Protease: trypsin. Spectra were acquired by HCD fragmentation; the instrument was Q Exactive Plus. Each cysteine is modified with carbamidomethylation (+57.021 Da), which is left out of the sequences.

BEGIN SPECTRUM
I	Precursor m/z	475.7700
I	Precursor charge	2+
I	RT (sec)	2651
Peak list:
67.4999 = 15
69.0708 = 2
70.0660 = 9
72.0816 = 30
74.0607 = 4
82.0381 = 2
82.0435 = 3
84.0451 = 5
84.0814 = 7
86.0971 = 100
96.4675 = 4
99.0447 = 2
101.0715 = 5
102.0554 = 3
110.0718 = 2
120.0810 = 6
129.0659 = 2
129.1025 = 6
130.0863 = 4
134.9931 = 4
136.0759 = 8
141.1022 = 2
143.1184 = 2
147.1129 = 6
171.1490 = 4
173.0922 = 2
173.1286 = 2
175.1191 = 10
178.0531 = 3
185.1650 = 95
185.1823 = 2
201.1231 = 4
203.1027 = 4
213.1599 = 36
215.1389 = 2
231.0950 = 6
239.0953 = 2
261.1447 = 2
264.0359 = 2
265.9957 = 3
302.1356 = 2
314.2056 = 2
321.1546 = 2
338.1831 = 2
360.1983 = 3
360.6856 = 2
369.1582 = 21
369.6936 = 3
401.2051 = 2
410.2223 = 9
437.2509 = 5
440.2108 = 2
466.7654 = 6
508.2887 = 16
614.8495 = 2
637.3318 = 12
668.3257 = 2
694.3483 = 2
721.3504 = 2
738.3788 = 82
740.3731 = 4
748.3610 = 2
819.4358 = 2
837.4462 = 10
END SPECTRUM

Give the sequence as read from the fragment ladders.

Precursor m/z 475.7700, charge 2+, neutral mass 949.525 Da.

Reading from the C-terminal end, the y series starts at water plus a proton (19.018):
y1 175.1191: +156.1013 = R
y2 338.1831: +163.0640 = Y
y3 437.2509: +99.0678 = V
y4 508.2887: +71.0378 = A
y5 637.3318: +129.0431 = E
y6 738.3788: +101.0470 = T
y7 837.4462: +99.0674 = V
Subtracting the last y ion from MH+: 113.09 = L/I

b ions: N-terminus first, starting mass one proton (1.007):
b2 213.1599: +212.1526 = perhaps L/I + V (order unknown)
b3 314.2056: +101.0457 = T

This spectrum was matched to IVTEAVYR, which has a computed mass of 949.523 Da. Caveat: nothing in these steps tells L from I.

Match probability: 99%
Matched peaks: 72.0816 V immonium, 74.0607 T immonium, 84.0451 E-H2O immonium, 86.0971 L/I immonium, 102.0554 E immonium, 136.0759 Y immonium, 173.1286 int VT-CO, 175.1191 y(1), 185.1650 a(2), 201.1231 int VT, 213.1599 b(2), 302.1356 int TEA, 314.2056 b(3), 321.1546 y(2)-NH3, 338.1831 y(2), 360.6856 y(6)-H2O^2+, 369.6936 y(6)^2+, 401.2051 int VTEA, 410.2223 y(7)-H2O^2+, 437.2509 y(3), 466.7654 precursor-H2O^2+, 508.2887 y(4), 637.3318 y(5), 721.3504 y(6)-NH3, 738.3788 y(6), 819.4358 y(7)-H2O, 837.4462 y(7)